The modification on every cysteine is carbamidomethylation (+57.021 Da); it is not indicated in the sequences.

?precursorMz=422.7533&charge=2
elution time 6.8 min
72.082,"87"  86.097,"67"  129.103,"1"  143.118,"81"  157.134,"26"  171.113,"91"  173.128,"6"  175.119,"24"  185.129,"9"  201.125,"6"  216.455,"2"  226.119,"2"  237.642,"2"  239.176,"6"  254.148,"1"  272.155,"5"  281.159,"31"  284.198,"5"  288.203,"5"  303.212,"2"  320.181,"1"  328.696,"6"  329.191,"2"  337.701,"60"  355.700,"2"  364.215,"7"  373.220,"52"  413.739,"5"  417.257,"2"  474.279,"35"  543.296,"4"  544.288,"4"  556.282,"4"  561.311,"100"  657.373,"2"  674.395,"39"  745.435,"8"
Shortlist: {"VALSGNKR": "confident"}
Elemental formula: C35H65N13O11 | Theoretical neutral mass: 843.4926 Da | Explained intensity: 97% | Bond coverage: 7 of 7 | Protein match: Large ribosomal subunit protein uL13 (rplM, Q0RRN9) | Organism: Frankia alni | Precursor neutral mass: 843.492 Da
What each peak is: 72.082 imm V, 86.097 imm L/I, 143.118 a(2), 157.134 AL-CO internal, 171.113 b(2), 173.128 LS-CO internal, 175.119 y(1), 185.129 AL internal, 201.125 LS internal, 237.642 y(4)^2+, 272.155 y(5)-H2O^2+, 281.159 y(5)^2+, 284.198 b(3), 303.212 y(2), 328.696 y(6)-H2O^2+, 329.191 y(6)-NH3^2+, 337.701 y(6)^2+, 364.215 y(7)-H2O^2+, 373.220 y(7)^2+, 417.257 y(3), 474.279 y(4), 543.296 y(5)-H2O, 544.288 y(5)-NH3, 561.311 y(5), 657.373 y(6)-NH3, 674.395 y(6), 745.435 y(7)

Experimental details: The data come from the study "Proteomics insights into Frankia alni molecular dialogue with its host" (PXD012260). Organism of origin: Frankia alni ACN14a. Experimental condition: strain: ACN14a. Digest: trypsin. Mass spectrometer used: Q Exactive.